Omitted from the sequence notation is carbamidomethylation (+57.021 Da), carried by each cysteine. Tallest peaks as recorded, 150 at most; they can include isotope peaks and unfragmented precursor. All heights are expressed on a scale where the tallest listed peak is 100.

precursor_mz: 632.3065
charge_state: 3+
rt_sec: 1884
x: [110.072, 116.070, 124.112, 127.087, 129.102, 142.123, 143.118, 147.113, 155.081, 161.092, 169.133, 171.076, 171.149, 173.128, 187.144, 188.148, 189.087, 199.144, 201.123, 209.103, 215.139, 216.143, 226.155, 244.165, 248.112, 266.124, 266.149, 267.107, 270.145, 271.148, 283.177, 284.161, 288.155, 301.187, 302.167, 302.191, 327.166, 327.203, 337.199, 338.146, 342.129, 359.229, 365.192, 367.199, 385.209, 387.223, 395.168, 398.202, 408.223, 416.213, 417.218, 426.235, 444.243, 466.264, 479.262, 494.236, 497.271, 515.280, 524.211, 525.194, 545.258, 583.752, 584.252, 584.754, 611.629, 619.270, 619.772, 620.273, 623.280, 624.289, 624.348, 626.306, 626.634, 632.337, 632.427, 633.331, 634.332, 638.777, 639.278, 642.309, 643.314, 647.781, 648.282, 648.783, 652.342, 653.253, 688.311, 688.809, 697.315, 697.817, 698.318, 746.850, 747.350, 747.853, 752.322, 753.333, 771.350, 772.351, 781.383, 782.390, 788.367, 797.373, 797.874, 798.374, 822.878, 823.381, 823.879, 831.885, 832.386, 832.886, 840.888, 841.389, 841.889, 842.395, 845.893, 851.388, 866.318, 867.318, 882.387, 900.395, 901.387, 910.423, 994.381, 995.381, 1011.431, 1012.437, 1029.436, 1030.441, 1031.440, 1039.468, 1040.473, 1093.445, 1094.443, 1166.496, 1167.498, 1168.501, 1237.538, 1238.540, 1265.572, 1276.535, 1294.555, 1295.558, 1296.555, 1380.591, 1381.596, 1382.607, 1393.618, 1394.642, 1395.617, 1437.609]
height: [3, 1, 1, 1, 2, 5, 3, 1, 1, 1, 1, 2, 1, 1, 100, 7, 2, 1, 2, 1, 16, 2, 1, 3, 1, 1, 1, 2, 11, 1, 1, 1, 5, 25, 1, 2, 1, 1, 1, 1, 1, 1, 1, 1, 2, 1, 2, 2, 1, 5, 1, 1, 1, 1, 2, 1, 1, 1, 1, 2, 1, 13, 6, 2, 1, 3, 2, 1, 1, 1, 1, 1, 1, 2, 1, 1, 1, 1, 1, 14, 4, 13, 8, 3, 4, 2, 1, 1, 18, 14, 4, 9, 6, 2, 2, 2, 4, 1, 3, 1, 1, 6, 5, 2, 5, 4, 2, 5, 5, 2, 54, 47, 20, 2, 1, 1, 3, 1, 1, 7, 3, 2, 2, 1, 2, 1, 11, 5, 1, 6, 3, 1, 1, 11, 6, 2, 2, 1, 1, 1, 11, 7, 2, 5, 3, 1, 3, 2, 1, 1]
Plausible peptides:
1. TISTVVGAHEEEPEDGPK (prob. 0.99)
PTMs: none
Formula: C80H127N21O32
Calculated mass: 1893.8956 Da
Precursor error: +1.1 ppm
Backbone bonds with an ion: 16 of 17
From protein: Substance-P receptor (TACR1, P25103)
Observed mass: 1893.898 Da
Residues whose order the peaks leave open: T1-I2
Fragment ions:
187.144: a(2)
840.888: y(16)^2
841.389: y(16)^2 iso1
301.187: y(3)
841.889: y(16)^2 iso2
697.315: y(13)^2
215.139: b(2)
697.817: y(13)^2 iso1
642.309: y(6)
583.752: y(10)^2
647.781: y(12)^2
1029.436: y(9)
1294.555: y(12)
1166.496: y(10)
270.145: int. STV-18
746.850: y(14)^2
648.282: y(12)^2 iso1
188.148: a(2) iso1
900.395: y(8)
1295.558: y(12) iso1
797.373: y(15)^2
584.252: y(10)^2 iso1
747.350: y(14)^2 iso1
1167.498: y(10) iso1
831.885: y(16)-18^2
797.874: y(15)^2 iso1
416.213: y(4)
1030.441: y(9) iso1
832.386: y(16)-18^2 iso1
288.155: int. STV
698.318: y(13)^2 iso2
771.350: y(7)
643.314: y(6) iso1
110.072: imm(H)
244.165: y(2)
619.270: y(11)^2
1393.618: y(13)
648.783: y(12)^2 iso2
189.087: int. ST
302.191: y(3) iso1
832.886: y(16)-18^2 iso2
584.754: y(10)^2 iso2
747.853: y(14)^2 iso2
1011.431: y(9)-18
385.209: b(4)-18
395.168: int. GAHE
1296.555: y(12) iso2
1237.538: y(11)
798.374: y(15)^2 iso2
525.194: int. HEEE
201.123: int. IS
398.202: y(4)-18
171.076: int. ST-18
129.102: y(1)-18
216.143: b(2) iso1
267.107: int. HE
619.772: y(11)^2 iso1
842.395: y(16)^2 iso3
1168.501: y(10) iso2
1031.440: y(9) iso2
226.155: y(2)-18
266.124: int. GAH
688.311: y(13)-18^2
882.387: y(8)-18
173.128: int. IS-28
1012.437: y(9)-18 iso1
638.777: y(12)-18^2
302.167: b(3)
772.351: y(7) iso1
284.161: b(3)-18
147.113: y(1)
387.223: int. STVV
788.367: y(15)-18^2
626.306: p-18^3
1238.540: y(11) iso1
271.148: int. STV-18 iso1
365.192: int. VGAH
209.103: int. AH
171.149: int. VV-28
342.129: int. PED
1276.535: y(12)-18
338.146: int. AHE
688.809: y(13)-18^2 iso1
161.092: int. ST-28
127.087: int. GP-28
155.081: int. GP
283.177: y(3)-18
417.218: y(4) iso1
639.278: y(12)-18^2 iso1
327.203: int. VVGA
620.273: y(11)^2 iso2
199.144: int. VV
545.258: y(5)

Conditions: Taxonomy: Homo sapiens. The fragmentation method was HCD.